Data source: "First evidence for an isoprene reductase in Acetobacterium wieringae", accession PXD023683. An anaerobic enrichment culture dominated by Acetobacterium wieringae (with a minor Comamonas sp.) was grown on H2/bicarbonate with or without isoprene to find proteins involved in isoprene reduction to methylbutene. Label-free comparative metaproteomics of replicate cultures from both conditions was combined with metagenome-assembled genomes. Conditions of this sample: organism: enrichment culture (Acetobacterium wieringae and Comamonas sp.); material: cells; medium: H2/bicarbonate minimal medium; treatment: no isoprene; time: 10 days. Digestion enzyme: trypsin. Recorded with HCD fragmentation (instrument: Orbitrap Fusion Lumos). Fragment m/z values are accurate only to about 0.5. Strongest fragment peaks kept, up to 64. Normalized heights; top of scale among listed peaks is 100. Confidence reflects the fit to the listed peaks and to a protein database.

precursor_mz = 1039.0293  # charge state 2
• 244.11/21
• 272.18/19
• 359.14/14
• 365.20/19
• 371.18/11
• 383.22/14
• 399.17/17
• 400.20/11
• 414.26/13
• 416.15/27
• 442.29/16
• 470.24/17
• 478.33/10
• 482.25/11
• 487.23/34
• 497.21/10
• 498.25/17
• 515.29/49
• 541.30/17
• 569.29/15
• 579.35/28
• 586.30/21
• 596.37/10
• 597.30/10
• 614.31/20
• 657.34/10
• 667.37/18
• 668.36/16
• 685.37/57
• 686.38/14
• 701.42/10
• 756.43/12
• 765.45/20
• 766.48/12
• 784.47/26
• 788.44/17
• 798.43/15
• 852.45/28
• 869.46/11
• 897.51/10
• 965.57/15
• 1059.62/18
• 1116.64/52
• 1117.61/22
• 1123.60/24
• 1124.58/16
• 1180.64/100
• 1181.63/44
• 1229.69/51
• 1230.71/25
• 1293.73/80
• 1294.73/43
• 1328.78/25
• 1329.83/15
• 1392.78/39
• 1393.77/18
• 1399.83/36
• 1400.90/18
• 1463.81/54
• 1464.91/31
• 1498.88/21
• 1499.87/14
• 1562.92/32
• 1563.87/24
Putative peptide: DQDGVVAVIGGTLSGETLAM(ox)K (prob. 99%)
Monoisotopic mass: 2076.0409 Da
Precursor mass error: +1.5 ppm
Matched intensity: 69%
Bond coverage: 15 of 20
Measured neutral mass: 2076.044 Da
Peak identities: {"365.20": "y3 +AM(ox)K", "478.33": "y4 +L", "579.35": "y5 +T", "765.45": "y7 +GE", "852.45": "y8 +S", "965.57": "y9 +L", "1123.60": "y11 +GT", "1180.64": "y12 +G", "1293.73": "y13 +I", "1392.78": "y14 +V", "1463.81": "y15 +A", "1562.92": "y16 +V", "244.11": "b2 +DQ", "359.14": "b3 +D", "416.15": "b4 +G", "515.29": "b5 +V", "614.31": "b6 +V", "685.37": "b7 +A", "784.47": "b8 +V", "897.51": "b9 +I", "1498.88": "b16", "399.17": "b4-NH3", "497.21": "b5-H2O", "498.25": "b5-NH3", "596.37": "b6-H2O", "667.37": "b7-H2O", "487.23": "a5", "586.30": "a6", "657.34": "a7", "756.43": "a8", "869.46": "a9", "686.38": "b7 M+1", "1124.58": "y11 M+1", "1181.63": "y12 M+1", "1294.73": "y13 M+1", "1393.77": "y14 M+1", "1464.91": "y15 M+1", "1499.87": "b16 M+1", "1563.87": "y16 M+1"}